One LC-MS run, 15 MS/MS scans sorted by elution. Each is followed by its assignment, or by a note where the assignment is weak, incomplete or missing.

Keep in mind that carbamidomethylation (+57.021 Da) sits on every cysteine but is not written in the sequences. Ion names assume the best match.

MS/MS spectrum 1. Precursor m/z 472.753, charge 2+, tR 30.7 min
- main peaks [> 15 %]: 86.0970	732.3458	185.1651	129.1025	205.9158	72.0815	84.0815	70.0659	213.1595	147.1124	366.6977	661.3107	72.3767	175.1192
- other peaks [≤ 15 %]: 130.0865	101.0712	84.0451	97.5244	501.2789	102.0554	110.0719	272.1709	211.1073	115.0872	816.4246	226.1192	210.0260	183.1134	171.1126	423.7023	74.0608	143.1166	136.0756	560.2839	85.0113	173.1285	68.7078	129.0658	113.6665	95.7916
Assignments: y1 175.1192, y2 272.1709, y4 501.2789, y5 661.3107, y6 732.3458, b2 213.1595, a2 185.1651, int(QP) 226.1192, immonium P 70.0659, immonium V 72.0815, immonium T 74.0608, immonium Q-NH3 84.0451, immonium L/I 86.0970, immonium Q 101.0712
Ranked matches:
  VIACTQPR	99%
Molecular formula: C39H69N13O12S | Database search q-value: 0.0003 | Taxon: Arabidopsis thaliana

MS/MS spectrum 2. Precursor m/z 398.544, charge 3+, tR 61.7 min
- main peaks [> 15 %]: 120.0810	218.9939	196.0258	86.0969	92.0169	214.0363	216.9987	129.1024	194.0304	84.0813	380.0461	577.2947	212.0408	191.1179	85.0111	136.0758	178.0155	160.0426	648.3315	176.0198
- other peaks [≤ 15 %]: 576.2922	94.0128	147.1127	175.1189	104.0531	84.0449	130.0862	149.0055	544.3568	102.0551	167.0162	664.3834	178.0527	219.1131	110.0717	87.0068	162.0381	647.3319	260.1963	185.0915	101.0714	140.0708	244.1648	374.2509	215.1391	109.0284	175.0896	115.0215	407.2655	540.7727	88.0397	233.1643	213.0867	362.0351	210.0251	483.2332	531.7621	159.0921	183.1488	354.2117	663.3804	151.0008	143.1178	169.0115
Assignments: y1 175.1189, y3 374.2509, y5 544.3568, y6²⁺ 354.2117, y9²⁺ 540.7727, y9-H2O²⁺ 531.7621, a2 215.1391, immonium E-H2O 84.0449, immonium K-NH3 84.0813, immonium L/I 86.0969, immonium D 88.0397, immonium E 102.0551, immonium Y 136.0758
Ranked matches:
  LEEDYGLAKR	90%
Molecular formula: C52H84N14O18 | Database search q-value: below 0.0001

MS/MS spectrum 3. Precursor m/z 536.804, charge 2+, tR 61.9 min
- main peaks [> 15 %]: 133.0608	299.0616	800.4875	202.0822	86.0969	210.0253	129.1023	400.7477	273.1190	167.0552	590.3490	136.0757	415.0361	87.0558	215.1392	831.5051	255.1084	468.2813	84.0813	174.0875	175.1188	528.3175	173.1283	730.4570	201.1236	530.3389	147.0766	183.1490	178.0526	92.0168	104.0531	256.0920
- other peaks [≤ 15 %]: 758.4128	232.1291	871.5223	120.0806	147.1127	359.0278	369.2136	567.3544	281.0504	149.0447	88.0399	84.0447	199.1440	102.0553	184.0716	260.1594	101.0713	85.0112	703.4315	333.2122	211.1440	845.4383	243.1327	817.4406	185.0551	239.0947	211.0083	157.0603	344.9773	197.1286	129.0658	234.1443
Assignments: y1 147.1127, y2 234.1443, y3 333.2122, y6 590.3490, y7 703.4315, y8 800.4875, y8²⁺ 400.7477, y9 871.5223, b2 202.0822, b3 273.1190, y1-H2O 129.1023, b2-H2O 184.0716, b2-NH3 185.0551, b3-H2O 255.1084, b3-NH3 256.0920, a1 87.0558, a2 174.0875, int(SAPL) 369.2136, int(PLSAV) 468.2813, immonium K-NH3 84.0813, immonium L/I 86.0969
Ranked matches:
  NSAPLSAVVSK	99%
Molecular formula: C46H81N13O16 | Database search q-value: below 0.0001

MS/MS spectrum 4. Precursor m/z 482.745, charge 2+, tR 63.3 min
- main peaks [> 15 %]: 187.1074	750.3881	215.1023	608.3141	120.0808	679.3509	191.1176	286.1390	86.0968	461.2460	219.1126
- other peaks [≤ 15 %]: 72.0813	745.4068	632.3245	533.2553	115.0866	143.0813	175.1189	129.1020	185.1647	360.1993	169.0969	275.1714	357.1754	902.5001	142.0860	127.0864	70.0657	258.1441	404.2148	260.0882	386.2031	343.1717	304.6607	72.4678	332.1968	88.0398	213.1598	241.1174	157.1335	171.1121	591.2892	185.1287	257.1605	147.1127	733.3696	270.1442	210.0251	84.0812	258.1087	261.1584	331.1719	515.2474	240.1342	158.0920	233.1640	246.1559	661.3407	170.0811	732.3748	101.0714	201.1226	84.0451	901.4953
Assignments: y1 175.1189, y2 246.1559, y3 360.1993, y4 461.2460, y5 608.3141, y5²⁺ 304.6607, y6 679.3509, y7 750.3881, b2 215.1023, b3 286.1390, b4 357.1754, y1-NH3 158.0920, y3-NH3 343.1717, y5-NH3 591.2892, y6-H2O 661.3407, y6-H2O²⁺ 331.1719, y7-H2O 732.3748, a1 88.0398, a2 187.1074, a3 258.1441, int(AA-CO) 115.0866, int(AA) 143.0813, int(VA) 171.1121, immonium V 72.0813, immonium F 120.0808
Ranked matches:
  DVAAFTNAR	99%
Molecular formula: C41H65N13O14 | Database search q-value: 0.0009
Probably co-isolated: AFLVEEQK (2+, m/z 482.26): y1 147.1127, b2 219.1126, y2 275.1714, b3 332.1968, y3 404.2148, y4 533.2553, y5 632.3245, y6 745.4068

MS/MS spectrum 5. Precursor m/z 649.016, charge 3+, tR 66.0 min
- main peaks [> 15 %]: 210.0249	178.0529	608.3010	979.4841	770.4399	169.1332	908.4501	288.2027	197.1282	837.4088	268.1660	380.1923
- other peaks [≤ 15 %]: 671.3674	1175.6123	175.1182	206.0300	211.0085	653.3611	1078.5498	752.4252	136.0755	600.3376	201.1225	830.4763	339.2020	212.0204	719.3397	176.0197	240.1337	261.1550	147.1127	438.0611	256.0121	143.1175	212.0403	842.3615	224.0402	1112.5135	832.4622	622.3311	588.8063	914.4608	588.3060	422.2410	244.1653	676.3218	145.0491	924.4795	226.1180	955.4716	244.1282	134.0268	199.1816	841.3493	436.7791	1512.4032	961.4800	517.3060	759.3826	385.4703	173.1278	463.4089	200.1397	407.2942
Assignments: y1 147.1127, y2 261.1550, y5 608.3010, y7 837.4088, y8 908.4501, y9 979.4841, y10 1078.5498, y11 1175.6123, y11²⁺ 588.3060, b7 671.3674, b8 770.4399, y2-NH3 244.1282, y6-NH3 719.3397, y9-H2O 961.4800, b7-H2O 653.3611, b8-H2O 752.4252, a2 143.1175, int(PVA) 268.1660, int(PVAA) 339.2020, immonium Y 136.0755, y11²⁺ iso1 588.8063
Ranked matches:
  VAKEAATVPVAATQPSYNK	99%
Molecular formula: C86H141N23O28 | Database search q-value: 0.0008

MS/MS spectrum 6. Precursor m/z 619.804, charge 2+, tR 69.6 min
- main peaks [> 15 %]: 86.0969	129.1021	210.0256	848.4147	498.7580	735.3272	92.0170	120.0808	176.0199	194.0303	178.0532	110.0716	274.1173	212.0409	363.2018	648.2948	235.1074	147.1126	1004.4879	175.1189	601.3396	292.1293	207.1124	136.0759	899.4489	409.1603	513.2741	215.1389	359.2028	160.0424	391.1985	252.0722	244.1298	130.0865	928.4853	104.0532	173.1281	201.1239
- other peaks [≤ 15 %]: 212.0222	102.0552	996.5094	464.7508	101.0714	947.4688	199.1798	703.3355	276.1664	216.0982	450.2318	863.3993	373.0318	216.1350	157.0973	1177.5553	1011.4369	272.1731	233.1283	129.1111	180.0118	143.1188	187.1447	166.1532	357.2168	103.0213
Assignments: y1 175.1189, y2 272.1731, y3 359.2028, y6 648.2948, y7 735.3272, y8 848.4147, y9 947.4688, y10 1004.4879, b2 235.1074, b3 292.1293, b4 391.1985, b3-H2O 274.1173, a2 207.1124, a4 363.2018, int(SGV) 244.1298, immonium L/I 86.0969, immonium F 120.0808
Ranked matches:
  FSGVLSSSDSPR	99%
Molecular formula: C52H83N15O20 | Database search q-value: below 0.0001

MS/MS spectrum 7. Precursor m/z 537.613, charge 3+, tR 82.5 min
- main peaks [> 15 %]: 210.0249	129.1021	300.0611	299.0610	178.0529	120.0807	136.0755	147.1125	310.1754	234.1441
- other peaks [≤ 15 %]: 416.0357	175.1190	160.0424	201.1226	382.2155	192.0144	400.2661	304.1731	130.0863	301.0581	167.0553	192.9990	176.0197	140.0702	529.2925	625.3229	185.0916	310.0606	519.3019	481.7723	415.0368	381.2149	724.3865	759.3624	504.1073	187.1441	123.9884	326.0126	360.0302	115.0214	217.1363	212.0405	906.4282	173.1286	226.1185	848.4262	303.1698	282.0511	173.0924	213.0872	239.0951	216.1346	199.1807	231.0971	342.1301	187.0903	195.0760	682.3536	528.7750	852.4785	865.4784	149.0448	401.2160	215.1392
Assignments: y1 147.1125, y2 310.1754, y5 625.3229, y6 724.3865, y7 852.4785, b2 231.0971, y1-H2O 129.1021, y1-NH3 130.0863, y12-NH3²⁺ 682.3536, b2-H2O 213.0872, b3-H2O 342.1301, immonium Y 136.0755
Ranked matches:
  ETEATLNKVTVDYK	90%
Molecular formula: C70H115N17O26 | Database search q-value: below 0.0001

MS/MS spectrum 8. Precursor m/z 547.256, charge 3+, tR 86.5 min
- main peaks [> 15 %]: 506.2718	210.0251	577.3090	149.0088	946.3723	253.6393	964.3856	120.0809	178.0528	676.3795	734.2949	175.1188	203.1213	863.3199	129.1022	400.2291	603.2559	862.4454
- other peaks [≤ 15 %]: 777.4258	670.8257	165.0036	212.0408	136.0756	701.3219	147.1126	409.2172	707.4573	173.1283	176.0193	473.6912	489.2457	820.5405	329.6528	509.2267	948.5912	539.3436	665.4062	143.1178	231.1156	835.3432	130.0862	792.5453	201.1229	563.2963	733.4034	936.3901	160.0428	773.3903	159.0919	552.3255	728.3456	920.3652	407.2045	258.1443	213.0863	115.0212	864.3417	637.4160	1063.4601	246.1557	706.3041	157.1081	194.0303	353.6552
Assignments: y1 175.1188, y2 246.1557, y3 409.2172, y4 506.2718, y4²⁺ 253.6393, y5 577.3090, y6 676.3795, y7 777.4258, b5 603.2559, b6 734.2949, b8 964.3856, b9 1063.4601, y1-H2O 157.1081, y4-NH3 489.2457, b8-H2O 946.3723, b8-H2O²⁺ 473.6912, a6 706.3041, a8 936.3901, int(TV-CO) 173.1283, int(TV) 201.1229, immonium Y 136.0756
Ranked matches:
  MERDAMETVAPYAR	99%
Molecular formula: C68H110N20O23S2 | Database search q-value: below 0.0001 | Taxon: Arabidopsis thaliana

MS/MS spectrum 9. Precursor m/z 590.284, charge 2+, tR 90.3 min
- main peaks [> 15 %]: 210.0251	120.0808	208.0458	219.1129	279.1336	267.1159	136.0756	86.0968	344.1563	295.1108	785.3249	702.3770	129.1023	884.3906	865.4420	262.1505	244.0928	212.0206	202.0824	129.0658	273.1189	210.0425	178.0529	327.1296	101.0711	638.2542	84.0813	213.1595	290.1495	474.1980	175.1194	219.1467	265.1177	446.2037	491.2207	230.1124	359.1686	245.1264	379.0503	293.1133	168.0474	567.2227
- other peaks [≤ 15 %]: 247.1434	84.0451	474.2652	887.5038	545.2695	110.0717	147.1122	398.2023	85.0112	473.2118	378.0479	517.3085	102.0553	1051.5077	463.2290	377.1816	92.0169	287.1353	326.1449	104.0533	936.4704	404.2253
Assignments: y1 175.1194, y4 474.2652, y6 702.3770, y7 865.4420, y8 936.4704, y9 1051.5077, b2 129.0658, b3 244.0928, a2 101.0711, immonium L/I 86.0968, immonium Y 136.0756
Ranked matches:
  GADAYIDDIAR	40%
  GADAYIDEIGR	40%
  other	20%
Another sequence also explains some of the peaks.

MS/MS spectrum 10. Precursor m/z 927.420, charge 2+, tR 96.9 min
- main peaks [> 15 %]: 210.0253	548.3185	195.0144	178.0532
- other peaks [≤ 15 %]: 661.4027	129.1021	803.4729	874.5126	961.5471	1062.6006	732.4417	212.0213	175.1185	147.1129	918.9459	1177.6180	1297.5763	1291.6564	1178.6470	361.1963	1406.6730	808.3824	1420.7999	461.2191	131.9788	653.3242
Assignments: y1 175.1185, y4 548.3185, y5 661.4027, y6 732.4417, y7 803.4729, y8 874.5126, y9 961.5471, y10 1062.6006, y11 1177.6180, y12 1291.6564, y13 1406.6730
Ranked matches:
  MSDNDNDTSAAAIPYIR	99%
Molecular formula: C76H120N22O30S | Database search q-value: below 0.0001

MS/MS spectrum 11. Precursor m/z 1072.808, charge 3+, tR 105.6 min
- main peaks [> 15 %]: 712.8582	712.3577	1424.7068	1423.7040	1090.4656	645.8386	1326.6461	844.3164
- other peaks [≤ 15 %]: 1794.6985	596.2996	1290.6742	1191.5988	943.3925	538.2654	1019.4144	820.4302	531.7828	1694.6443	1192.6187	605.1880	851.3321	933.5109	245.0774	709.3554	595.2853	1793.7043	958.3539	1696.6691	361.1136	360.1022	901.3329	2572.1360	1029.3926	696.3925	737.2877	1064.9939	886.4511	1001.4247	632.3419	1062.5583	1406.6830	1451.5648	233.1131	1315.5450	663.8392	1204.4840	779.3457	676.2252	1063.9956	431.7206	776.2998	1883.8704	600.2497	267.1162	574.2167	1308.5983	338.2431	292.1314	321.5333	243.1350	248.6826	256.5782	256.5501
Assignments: y2 233.1131, y8 886.4511, y14 1326.6461, y14²⁺ 663.8392, y15 1423.7040, y15²⁺ 712.3577, y22²⁺ 1063.9956, b7 737.2877, b9 851.3321, b11 1019.4144, b12 1090.4656, b14 1204.4840, b18 1694.6443, b19 1793.7043, y15-NH3 1406.6830, b8-H2O 776.2998, b11-H2O 1001.4247, a2 267.1162, int(DED) 360.1022, int(PKIEEV) 696.3925, y15²⁺ iso1 712.8582, y15 iso1 1424.7068, b19 iso1 1794.6985
Ranked matches:
  MYQGGEAGGPAAGGMDEDVPPSAGGAGPKIEEVD	90%
Molecular formula: C134H206N36O52S2 | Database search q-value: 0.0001 | Taxon: Arabidopsis thaliana

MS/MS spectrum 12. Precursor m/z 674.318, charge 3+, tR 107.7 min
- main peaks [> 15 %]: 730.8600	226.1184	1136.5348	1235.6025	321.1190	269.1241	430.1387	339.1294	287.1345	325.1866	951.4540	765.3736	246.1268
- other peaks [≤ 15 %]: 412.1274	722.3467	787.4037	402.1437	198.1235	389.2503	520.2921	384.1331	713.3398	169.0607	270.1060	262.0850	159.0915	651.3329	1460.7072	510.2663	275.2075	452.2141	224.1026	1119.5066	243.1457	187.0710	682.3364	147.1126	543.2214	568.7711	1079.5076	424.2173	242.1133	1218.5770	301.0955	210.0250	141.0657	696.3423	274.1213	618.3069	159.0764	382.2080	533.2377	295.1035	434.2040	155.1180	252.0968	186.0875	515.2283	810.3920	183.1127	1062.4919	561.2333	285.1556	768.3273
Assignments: y1 147.1126, y2 275.2075, y3 389.2503, y4 520.2921, y5 651.3329, y6 765.3736, y7 951.4540, y8 1079.5076, y9 1136.5348, y9²⁺ 568.7711, y10 1235.6025, y10²⁺ 618.3069, y11²⁺ 682.3364, y12 1460.7072, y12²⁺ 730.8600, y13²⁺ 787.4037, b2 187.0710, b5 561.2333, y8-NH3 1062.4919, y9-NH3 1119.5066, y10-NH3 1218.5770, y12-NH3²⁺ 722.3467, b2-H2O 169.0607, b3-H2O 270.1060, b4-H2O 430.1387, b5-H2O 543.2214, b7-H2O 768.3273, a2 159.0764, a5 533.2377, int(GQ) 186.0875, int(PQ-CO) 198.1235, int(PQ) 226.1184, int(NK) 243.1457, int(CL-CO) 246.1268, int(TC) 262.0850, int(CL) 274.1213, int(QVG) 285.1556, int(PQV) 325.1866, int(PQVG) 382.2080, int(PQVGQ) 510.2663, int(PQVGQW) 696.3423, immonium W 159.0915
Ranked matches:
  EGTCLPQVGQWNMMNKK	99%
Molecular formula: C85H137N25O26S3 | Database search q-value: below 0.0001

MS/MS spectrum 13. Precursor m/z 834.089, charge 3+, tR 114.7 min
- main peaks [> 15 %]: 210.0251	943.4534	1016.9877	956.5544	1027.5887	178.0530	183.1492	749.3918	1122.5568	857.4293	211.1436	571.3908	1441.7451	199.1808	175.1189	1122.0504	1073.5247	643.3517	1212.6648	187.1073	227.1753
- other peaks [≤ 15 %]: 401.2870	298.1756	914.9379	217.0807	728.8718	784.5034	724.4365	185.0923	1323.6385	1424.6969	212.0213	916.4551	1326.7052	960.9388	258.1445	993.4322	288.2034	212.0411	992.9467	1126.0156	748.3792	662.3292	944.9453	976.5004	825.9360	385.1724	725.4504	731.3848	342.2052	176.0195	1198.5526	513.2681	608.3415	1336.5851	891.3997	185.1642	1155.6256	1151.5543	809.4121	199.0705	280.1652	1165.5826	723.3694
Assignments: y1 175.1189, y8 731.3848, y13²⁺ 643.3517, y15²⁺ 749.3918, y17²⁺ 857.4293, y18²⁺ 914.9379, y19²⁺ 943.4534, y20²⁺ 1016.9877, y21²⁺ 1073.5247, y22²⁺ 1122.0504, y23²⁺ 1165.5826, b3 258.1445, int(ISP-H2O) 280.1652, int(ISP) 298.1756, y22²⁺ iso1 1122.5568
Ranked matches:
  GISPLFGDSEPDLAVRDNAAGATAR	90%
Molecular formula: C106H170N32O38 | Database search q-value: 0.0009
Probably co-isolated: ILDNGQAGDNVGLLLR (2+, m/z 834.46): b2 227.1753, y2 288.2034, b3 342.2052, y3 401.2870, b5 513.2681, y5 571.3908, y7 784.5034, y9 956.5544, y10 1027.5887, y12 1212.6648, y13 1326.7052, y14 1441.7451

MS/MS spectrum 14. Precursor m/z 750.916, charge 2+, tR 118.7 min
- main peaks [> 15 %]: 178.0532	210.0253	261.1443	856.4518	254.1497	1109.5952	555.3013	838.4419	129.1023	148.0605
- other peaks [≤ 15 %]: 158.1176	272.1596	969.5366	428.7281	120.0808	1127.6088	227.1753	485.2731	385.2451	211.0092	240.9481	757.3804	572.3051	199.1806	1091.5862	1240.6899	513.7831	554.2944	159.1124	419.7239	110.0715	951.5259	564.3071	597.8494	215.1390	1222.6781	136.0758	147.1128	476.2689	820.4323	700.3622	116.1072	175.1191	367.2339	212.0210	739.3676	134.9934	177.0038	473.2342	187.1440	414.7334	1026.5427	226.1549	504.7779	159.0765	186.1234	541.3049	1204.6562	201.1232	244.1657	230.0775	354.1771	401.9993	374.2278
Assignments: y1 148.0605, y2 261.1443, y3 374.2278, b5 473.2342, b6 572.3051, b8 700.3622, b9 757.3804, b10 856.4518, b10²⁺ 428.7281, b11 969.5366, b11²⁺ 485.2731, b12²⁺ 513.7831, b13 1127.6088, b13²⁺ 564.3071, b14 1240.6899, b4-H2O 354.1771, b6-H2O 554.2944, b9-H2O 739.3676, b10-H2O 838.4419, b10-H2O²⁺ 419.7239, b11-H2O 951.5259, b11-H2O²⁺ 476.2689, b12-H2O²⁺ 504.7779, b13-H2O 1109.5952, b13-H2O²⁺ 555.3013, b14-H2O 1222.6781, a2 159.0765, int(GK) 186.1234, int(TI-CO) 187.1440, int(IL-CO) 199.1806, int(TV) 201.1232, int(TI) 215.1390, int(IL) 227.1753, int(IGT-H2O) 254.1497, int(IGT) 272.1596, int(IGTI) 385.2451
Ranked matches:
  EGGKTVGAGVIGTILE	99%
Molecular formula: C65H113N17O23 | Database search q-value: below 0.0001

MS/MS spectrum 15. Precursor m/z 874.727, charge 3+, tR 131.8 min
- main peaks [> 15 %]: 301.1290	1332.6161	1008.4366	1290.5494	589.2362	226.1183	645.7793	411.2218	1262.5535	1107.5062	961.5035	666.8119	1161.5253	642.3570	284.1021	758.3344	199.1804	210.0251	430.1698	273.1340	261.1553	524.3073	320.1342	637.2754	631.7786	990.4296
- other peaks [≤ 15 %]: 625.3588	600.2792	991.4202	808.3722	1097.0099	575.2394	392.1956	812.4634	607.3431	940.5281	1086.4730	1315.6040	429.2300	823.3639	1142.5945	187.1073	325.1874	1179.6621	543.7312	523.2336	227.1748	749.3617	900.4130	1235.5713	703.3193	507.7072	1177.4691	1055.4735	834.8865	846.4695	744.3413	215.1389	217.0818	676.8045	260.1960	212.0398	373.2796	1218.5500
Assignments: y2 261.1553, y3 392.1956, y4 523.2336, y5 637.2754, y6 823.3639, y8 1008.4366, y9 1107.5062, y10 1235.5713, y11 1332.6161, y11²⁺ 666.8119, y19²⁺ 1097.0099, y20²⁺ 1161.5253, b2 301.1290, b3 430.1698, b10 1177.4691, b10²⁺ 589.2362, b11 1290.5494, b11²⁺ 645.7793, b13²⁺ 758.3344, b16²⁺ 900.4130, y8-NH3 991.4202, a2 273.1340, a11 1262.5535, int(ES) 217.0818, int(PQ) 226.1183, int(PQV) 325.1874
Ranked matches:
  YHESGREGTCLPQVGQWNMMNK	99%
Molecular formula: C110H168N34O35S3 | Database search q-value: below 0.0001

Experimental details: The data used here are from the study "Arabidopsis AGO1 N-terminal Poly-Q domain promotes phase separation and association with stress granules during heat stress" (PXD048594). Species: Arabidopsis thaliana. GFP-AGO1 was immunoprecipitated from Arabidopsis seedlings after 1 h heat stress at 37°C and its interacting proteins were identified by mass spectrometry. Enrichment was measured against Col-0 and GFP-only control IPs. Digestion: trypsin. The spectra were recorded on Q Exactive Plus.